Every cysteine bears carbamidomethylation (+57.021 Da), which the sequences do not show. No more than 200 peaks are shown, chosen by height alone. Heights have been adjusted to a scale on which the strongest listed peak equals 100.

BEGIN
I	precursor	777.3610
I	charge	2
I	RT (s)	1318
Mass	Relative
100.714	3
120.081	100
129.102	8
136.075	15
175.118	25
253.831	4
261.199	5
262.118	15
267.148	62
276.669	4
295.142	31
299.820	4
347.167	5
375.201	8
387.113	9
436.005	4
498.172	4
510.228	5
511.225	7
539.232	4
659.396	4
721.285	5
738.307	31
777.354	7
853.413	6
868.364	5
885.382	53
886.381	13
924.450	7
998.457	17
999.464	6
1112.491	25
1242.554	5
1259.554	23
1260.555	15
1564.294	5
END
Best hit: FFFNLFNNYGDR, 0.99
Modified residues: none
Molecular formula: C75H96N18O19
Monoisotopic mass: 1552.7099 Da
Explained intensity: 87%
Backbone bonds with an ion: 8 of 11
Neutral mass: 1552.707 Da
Assignments: y(1) +R (175.118), y(3) +GD (347.167), y(4) +Y (510.228), y(6) +NN (738.307), y(7) +F (885.382), y(8) +L (998.457), y(9) +N (1112.491), y(10) +F (1259.554), b(2) +FF (295.142), y(6)-NH3 (721.285), y(7)-NH3 (868.364), y(10)-NH3 (1242.554), b(4)-NH3 (539.232), a(2) (267.148), prec++ (777.354), int FN (262.118), int FNL (375.201), imm F (120.081), imm Y (136.075), y(7) isotope (886.381), y(8) isotope (999.464), y(10) isotope (1260.555)

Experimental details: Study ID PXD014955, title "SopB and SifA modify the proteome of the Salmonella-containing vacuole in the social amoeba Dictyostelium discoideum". Species in the dataset: Dictyostelium discoideum and Salmonella enterica subsp. enterica serovar Typhimurium str. 14028S. Sample conditions: fraction: gel slice 3. Digestion enzyme: trypsin. Fragment spectra were generated by HCD and measured on Q Exactive.